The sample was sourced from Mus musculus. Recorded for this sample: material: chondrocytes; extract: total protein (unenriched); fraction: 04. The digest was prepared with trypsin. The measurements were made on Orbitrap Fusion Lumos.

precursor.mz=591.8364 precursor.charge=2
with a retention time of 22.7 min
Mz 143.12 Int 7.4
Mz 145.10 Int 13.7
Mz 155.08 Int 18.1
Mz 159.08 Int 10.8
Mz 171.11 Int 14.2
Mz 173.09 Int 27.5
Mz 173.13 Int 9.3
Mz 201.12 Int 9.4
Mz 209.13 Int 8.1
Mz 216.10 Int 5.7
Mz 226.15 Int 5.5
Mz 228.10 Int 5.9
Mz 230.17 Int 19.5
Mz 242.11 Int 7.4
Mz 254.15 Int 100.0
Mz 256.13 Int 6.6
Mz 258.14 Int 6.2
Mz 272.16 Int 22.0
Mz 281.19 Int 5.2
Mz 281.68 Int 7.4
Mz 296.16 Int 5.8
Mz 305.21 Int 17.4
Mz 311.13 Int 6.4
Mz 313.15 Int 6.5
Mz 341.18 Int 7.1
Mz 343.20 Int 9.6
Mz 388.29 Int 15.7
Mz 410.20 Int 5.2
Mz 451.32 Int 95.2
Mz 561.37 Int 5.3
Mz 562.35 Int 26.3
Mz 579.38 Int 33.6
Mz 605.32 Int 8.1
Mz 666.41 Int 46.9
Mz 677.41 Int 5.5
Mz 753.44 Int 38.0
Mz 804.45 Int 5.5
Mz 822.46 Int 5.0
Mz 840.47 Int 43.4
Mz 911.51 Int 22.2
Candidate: ATVASSSQK(tmtpro)
Confidence: 99%
Chemical formula: C43[13C]7H88N12[15N]2O18 | Theoretical neutral mass: 1181.6577 Da | Precursor error: +0.5 ppm | Intensity explained: 82%
Peak labels: y1 = 451.32, y2 = 579.38, y3 = 666.41, y4 = 753.44, y5 = 840.47, y6 = 911.51, b2 = 173.09, b3 = 272.16, b4 = 343.20, y2-18 = 561.37, y2-17 = 562.35, y5-18 = 822.46, b2-18 = 155.08, b3-18 = 254.15, a2 = 145.10, internal VA-28 = 143.12, internal AS = 159.08, internal VA = 171.11, internal TV-28 = 173.13, internal TV = 201.12, internal SQ = 216.10, internal VAS = 258.14, whole tag = 305.21